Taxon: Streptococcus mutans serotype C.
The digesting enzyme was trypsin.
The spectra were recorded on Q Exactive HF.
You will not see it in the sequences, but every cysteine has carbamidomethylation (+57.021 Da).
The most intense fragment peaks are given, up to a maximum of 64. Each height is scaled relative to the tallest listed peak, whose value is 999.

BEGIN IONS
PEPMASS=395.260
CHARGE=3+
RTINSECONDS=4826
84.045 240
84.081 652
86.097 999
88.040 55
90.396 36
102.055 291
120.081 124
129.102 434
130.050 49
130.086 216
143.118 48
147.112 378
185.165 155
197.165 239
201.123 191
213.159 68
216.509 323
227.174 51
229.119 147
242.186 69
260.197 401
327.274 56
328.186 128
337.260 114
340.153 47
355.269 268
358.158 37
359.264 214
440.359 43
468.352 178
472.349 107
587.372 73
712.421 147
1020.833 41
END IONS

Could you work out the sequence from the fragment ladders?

From precursor m/z 395.260 and charge 3+, the neutral mass comes to 1182.758 Da.

y ions read from the C-terminal end; the starting point is water plus a proton (19.018):
y1 147.112: +128.094 = K
y2 260.197: +113.085 = L/I
y3 359.264: +99.067 = V
y4 472.349: +113.085 = L/I
y5 587.372: +115.023 = D
The gap from the last y ion to the whole peptide (MH+) is 596.39, which corresponds to a stretch that the mass alone does not identify

b ions: N-terminus first, starting mass one proton (1.007):
b2 242.186: +241.179 = a gap (could be K + L/I, in either order)
b3 355.269: +113.083 = L/I
b4 468.352: +113.083 = L/I
b6 712.421: +244.069 = a gap (could be D + E, or M(+15.99) + P, in either order)

The complement of y 587.372 lies 129.05 from b 468.352: E

Putting the steps together: [241.179 Da]LLEDLVLK. This is not a full sequence. L stands for leucine or isoleucine, which have the same mass.

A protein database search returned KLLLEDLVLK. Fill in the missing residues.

Gap 241.179 -> KL (241.179)
Total: 1182.759 Da calculated, 1182.758 Da from the precursor.

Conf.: near certain
Assigned peaks:
84.045 → imm E-H2O
84.081 → imm K-NH3
86.097 → imm L/I
88.040 → imm D
102.055 → imm E
129.102 → y1-H2O
130.086 → y1-NH3
147.112 → y1
185.165 → int(LV-CO)
201.123 → int(DL-CO)
213.159 → int(LV)
227.174 → int(LL)
229.119 → int(DL)
242.186 → b2
260.197 → y2
327.274 → a3
328.186 → int(DLV)
337.260 → b3-H2O
355.269 → b3
358.158 → int(LED)
359.264 → y3
440.359 → a4
468.352 → b4
472.349 → y4
587.372 → y5
712.421 → b6